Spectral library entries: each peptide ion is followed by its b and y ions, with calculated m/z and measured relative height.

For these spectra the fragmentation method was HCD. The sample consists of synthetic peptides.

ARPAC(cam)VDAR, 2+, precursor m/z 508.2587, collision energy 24
> 246.16 = 100.0 y2
> 770.36 = 96.2 b7
> 788.37 = 14.9 y7
> 228.15 = 8.9 b2
> 394.69 = 6.3 y7++
> 175.12 = 3.0 y1
> 655.33 = 2.7 b6

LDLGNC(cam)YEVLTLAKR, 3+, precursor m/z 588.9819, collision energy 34
> 588.38 = 100.0 y5
> 701.47 = 92.7 y6
> 229.12 = 74.1 b2
> 712.37 = 63.2 y12++
> 929.58 = 59.9 y8
> 800.54 = 56.3 y7
> 1092.64 = 41.3 y9
> 175.12 = 39.2 y1
> 374.25 = 37.0 y3
> 487.34 = 34.1 y4
> 626.84 = 30.3 y10++
> 768.91 = 26.8 y13++
> 826.43 = 22.2 y14++
> 683.86 = 18.4 y11++
> 303.21 = 13.2 y2
> 1252.67 = 12.6 y10
> 546.82 = 11.7 y9++
> 294.70 = 8.4 y5++
> 351.24 = 7.8 y6++
> 673.30 = 6.0 b6
> 513.27 = 5.8 b5
> 836.36 = 5.7 b7
> 400.77 = 5.1 y7++
> 465.29 = 4.2 y8++
> 342.20 = 4.2 b3
> 965.40 = 3.9 b8
> 1423.74 = 3.3 y12
> 244.17 = 3.0 y4++
> 1064.47 = 2.0 b9
> 1366.71 = 1.5 y11
> 399.22 = 1.1 b4

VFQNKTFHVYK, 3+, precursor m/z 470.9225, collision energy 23
> 656.35 = 100.0 y10++
> 582.81 = 70.2 y9++
> 247.14 = 17.2 b2
> 518.78 = 16.0 y8++
> 310.18 = 7.4 y2
> 501.76 = 7.3 b8++
> 546.30 = 6.0 y4
> 409.24 = 5.6 y3
> 273.66 = 4.1 y4++
> 632.83 = 3.9 b10++
> 147.11 = 3.8 y1
> 794.42 = 3.8 y6
> 693.37 = 3.7 y5
> 551.30 = 2.6 b9++
> 375.20 = 2.3 b3
> 461.76 = 2.1 y7++
> 1002.52 = 2.1 b8
> 1036.56 = 1.6 y8
> 922.51 = 1.6 y7
> 397.71 = 1.6 y6++
> 718.39 = 1.5 b6
> 347.19 = 1.4 y5++
> 865.46 = 1.1 b7
> 359.70 = 0.5 b6++
> 617.34 = 0.5 b5
> 489.25 = 0.4 b4
> 433.23 = 0.3 b7++

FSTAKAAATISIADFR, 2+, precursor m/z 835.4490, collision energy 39
> 322.19 = 100.0 y2
> 1135.61 = 34.4 y11
> 1064.57 = 27.4 y10
> 175.12 = 25.8 y1
> 993.54 = 18.2 y9
> 922.50 = 13.3 y8
> 235.11 = 10.0 b2
> 1263.71 = 9.6 y12
> 708.37 = 8.7 y6
> 606.32 = 7.2 b6
> 821.45 = 6.5 y7
> 497.27 = 3.3 y9++
> 437.21 = 3.2 y3
> 1334.74 = 3.0 y13
> 407.19 = 2.7 b4
> 508.25 = 2.7 y4

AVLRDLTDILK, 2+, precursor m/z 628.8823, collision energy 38
> 884.48 = 100.0 b8
> 147.11 = 21.5 y1
> 997.57 = 19.6 b9
> 260.20 = 12.7 y2
> 1110.65 = 5.2 b10
> 171.11 = 3.9 b2
> 555.32 = 3.1 b5
> 373.28 = 2.3 y3
> 769.46 = 2.3 b7
> 668.41 = 2.0 b6
> 440.30 = 1.4 b4
> 442.75 = 1.3 b8++
> 817.47 = 0.5 y7
> 589.36 = 0.4 y5
> 1086.65 = 0.4 y9
> 702.44 = 0.3 y6

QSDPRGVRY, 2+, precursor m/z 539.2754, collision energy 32
> 374.22 = 100.0 y6++
> 494.27 = 2.4 y4
> 182.08 = 1.4 y1
> 321.15 = 0.9 b6++
> 747.43 = 0.7 y6
> 338.18 = 0.6 y2
> 475.25 = 0.4 y8++
> 740.37 = 0.4 b7
> 216.10 = 0.4 b2

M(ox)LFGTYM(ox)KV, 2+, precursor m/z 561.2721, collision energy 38
> 246.18 = 100.0 y2
> 261.13 = 85.4 b2
> 408.20 = 51.8 b3
> 393.22 = 50.7 y3
> 714.35 = 39.5 y6
> 861.42 = 36.5 y7
> 556.28 = 21.5 y4
> 118.09 = 10.0 y1

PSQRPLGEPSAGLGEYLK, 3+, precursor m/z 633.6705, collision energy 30
> 865.45 = 100.0 b8
> 517.78 = 84.9 y10++
> 433.23 = 56.5 b8++
> 779.43 = 47.9 y7
> 901.48 = 45.8 y17++
> 850.47 = 36.3 y8
> 937.50 = 32.5 y9
> 609.32 = 28.4 y5
> 1034.55 = 27.5 y10
> 481.76 = 21.1 b9++
> 525.27 = 20.2 b10++
> 185.09 = 19.8 b2
> 147.11 = 15.6 y1
> 857.96 = 15.5 y16++
> 589.30 = 12.1 b12++
> 736.41 = 11.8 b7
> 469.25 = 11.0 b4
> 469.25 = 11.0 y9++
> 423.26 = 10.8 y3
> 260.20 = 10.3 y2
> 738.88 = 10.0 b15++
> 722.41 = 10.0 y6
> 560.79 = 9.3 b11++
> 820.41 = 7.4 b16++
> 340.20 = 7.3 b6++
> 679.39 = 6.9 b6
> 552.30 = 6.2 y4
> 368.71 = 6.0 b7++
> 674.35 = 5.0 b14++
> 1177.60 = 4.9 b12
> 793.93 = 4.3 y15++
> 313.15 = 4.3 b3
> 1049.54 = 3.8 b10
> 645.84 = 3.8 b13++
> 361.71 = 2.9 y6++
> 1220.62 = 2.2 y12
> 566.30 = 1.6 b5
> 235.13 = 1.3 b4++
> 283.66 = 1.3 b5++

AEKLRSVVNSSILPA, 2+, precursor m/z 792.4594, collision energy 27
> 187.11 = 100.0 y2
> 1397.81 = 49.4 b13
> 699.41 = 48.9 b13++
> 642.87 = 42.8 b12++
> 586.33 = 22.8 b11++
> 300.19 = 18.6 y3
> 1284.73 = 16.4 b12
> 685.40 = 14.0 b6
> 542.81 = 4.7 b10++
> 883.54 = 4.5 b8
> 1171.64 = 3.8 b11
> 201.09 = 3.5 b2
> 747.94 = 3.1 b14++
> 997.58 = 2.3 b9
> 1084.61 = 2.1 b10
> 784.47 = 2.0 b7
> 499.29 = 1.5 b9++
> 598.37 = 1.4 b5
> 442.27 = 1.2 b4
> 442.27 = 1.2 b8++
> 692.42 = 0.8 y13++
> 1255.74 = 0.6 y12

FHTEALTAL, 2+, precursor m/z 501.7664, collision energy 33
> 132.10 = 100.0 y1
> 586.26 = 86.8 b5
> 203.14 = 66.7 y2
> 285.13 = 59.4 b2
> 699.35 = 40.6 b6
> 386.18 = 21.9 b3
> 515.22 = 20.1 b4
> 800.39 = 18.6 b7
> 871.43 = 8.5 b8
> 400.70 = 6.2 b7++
> 304.19 = 5.6 y3
> 293.63 = 1.1 b5++
> 436.22 = 0.9 b8++
> 258.12 = 0.3 b4++

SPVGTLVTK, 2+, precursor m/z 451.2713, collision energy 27
> 407.76 = 100.0 y8++
> 618.38 = 96.3 y6
> 717.45 = 67.5 y7
> 185.09 = 40.8 b2
> 284.16 = 13.7 b3
> 248.16 = 13.2 y2
> 561.36 = 8.7 y5
> 347.23 = 6.2 y3
> 147.11 = 6.2 y1
> 814.50 = 4.5 y8
> 359.23 = 3.9 y7++
> 460.31 = 3.7 y4
> 341.18 = 3.0 b4
> 555.31 = 2.5 b6
> 654.38 = 2.1 b7
> 755.43 = 1.0 b8

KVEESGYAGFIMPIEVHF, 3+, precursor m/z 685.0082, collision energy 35
> 303.15 = 100.0 y2
> 741.39 = 80.2 y6
> 1068.50 = 60.1 b10
> 921.43 = 59.9 b9
> 371.20 = 39.7 y6++
> 166.09 = 39.6 y1
> 872.43 = 30.2 y7
> 1181.58 = 20.7 b11
> 793.37 = 18.1 b7
> 531.26 = 17.3 y4
> 402.21 = 17.2 y3
> 644.34 = 14.5 y5
> 864.41 = 12.8 b8
> 630.31 = 11.3 b6
> 985.52 = 9.4 y8
> 436.72 = 6.1 y7++
> 486.26 = 5.7 b4
> 357.21 = 5.0 b3
> 461.22 = 4.4 b9++
> 432.71 = 4.1 b8++
> 228.17 = 3.4 b2

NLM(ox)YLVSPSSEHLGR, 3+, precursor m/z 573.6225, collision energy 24
> 672.85 = 100.0 y12++
> 746.37 = 90.6 y13++
> 485.24 = 82.9 y9++
> 534.78 = 73.0 y10++
> 441.73 = 53.5 y8++
> 591.32 = 52.7 y11++
> 228.13 = 36.1 b2
> 375.17 = 35.9 b3
> 882.44 = 33.7 y8
> 969.47 = 32.1 y9
> 1068.54 = 14.3 y10
> 651.32 = 12.5 b5
> 538.23 = 12.1 b4
> 750.39 = 6.1 b6
> 482.28 = 5.5 y4
> 232.14 = 4.9 y2
> 698.36 = 4.8 y6
> 345.22 = 4.2 y3
> 785.39 = 4.1 y7
> 1181.63 = 3.0 y11
> 611.33 = 2.7 y5
> 837.42 = 2.4 b7
> 349.68 = 1.9 y6++
> 393.20 = 1.7 y7++
> 241.65 = 1.7 y4++
> 802.91 = 1.0 y14++
> 175.12 = 1.0 y1
> 306.17 = 0.6 y5++